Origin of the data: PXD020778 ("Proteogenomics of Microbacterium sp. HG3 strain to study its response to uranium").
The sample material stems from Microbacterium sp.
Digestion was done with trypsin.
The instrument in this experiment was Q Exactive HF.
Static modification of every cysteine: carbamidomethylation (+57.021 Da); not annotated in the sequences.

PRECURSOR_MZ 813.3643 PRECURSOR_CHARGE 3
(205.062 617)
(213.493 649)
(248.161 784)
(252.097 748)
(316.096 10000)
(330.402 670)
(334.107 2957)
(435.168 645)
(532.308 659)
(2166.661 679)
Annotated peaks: y2 = 248.16, y5 = 532.31, b3 = 334.11, b3-H2O = 316.10
Best hit: EGM(+15.99)FPPIVMDEERDDEGNITK
Match confidence: possible, 60%
Alternative assignments: anything else [possible, 40%]